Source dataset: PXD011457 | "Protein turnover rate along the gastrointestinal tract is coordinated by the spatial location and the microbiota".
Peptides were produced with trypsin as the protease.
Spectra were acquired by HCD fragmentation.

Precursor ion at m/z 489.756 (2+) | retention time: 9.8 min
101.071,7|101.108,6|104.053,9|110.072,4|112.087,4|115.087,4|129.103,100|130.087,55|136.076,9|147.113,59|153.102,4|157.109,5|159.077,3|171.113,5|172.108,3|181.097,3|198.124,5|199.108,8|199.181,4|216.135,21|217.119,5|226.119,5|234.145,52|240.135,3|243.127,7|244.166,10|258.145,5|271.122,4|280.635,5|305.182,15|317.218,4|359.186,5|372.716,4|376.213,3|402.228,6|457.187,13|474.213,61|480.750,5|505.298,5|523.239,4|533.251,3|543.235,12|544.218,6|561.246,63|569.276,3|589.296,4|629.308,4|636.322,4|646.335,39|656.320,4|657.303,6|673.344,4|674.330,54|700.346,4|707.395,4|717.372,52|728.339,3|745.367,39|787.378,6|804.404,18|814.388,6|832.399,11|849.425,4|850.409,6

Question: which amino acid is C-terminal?
Lysine (K).

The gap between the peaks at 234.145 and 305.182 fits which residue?
Peak-to-peak difference 71.037; matches alanine (A), residue mass 71.037.

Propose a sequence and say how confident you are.
  RMADSLASK, confident

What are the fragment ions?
[(147.113, "y1 +K"), (234.145, "y2 +S"), (305.182, "y3 +A"), (505.298, "y5 +SL"), (359.186, "b3 +RMA"), (474.213, "b4 +D"), (561.246, "b5 +S"), (674.330, "b6 +L"), (745.367, "b7 +A"), (832.399, "b8 +S"), (129.103, "y1-H2O"), (130.087, "y1-NH3"), (216.135, "y2-H2O"), (217.119, "y2-NH3"), (271.122, "b2-NH3"), (457.187, "b4-NH3"), (543.235, "b5-H2O"), (544.218, "b5-NH3"), (656.320, "b6-H2O"), (657.303, "b6-NH3"), (728.339, "b7-NH3"), (814.388, "b8-H2O"), (533.251, "a5"), (646.335, "a6"), (717.372, "a7"), (804.404, "a8"), (480.750, "prec-H2O++"), (159.077, "internal-AS"), (101.108, "immonium K"), (104.053, "immonium M"), (112.087, "immonium R-NH3")]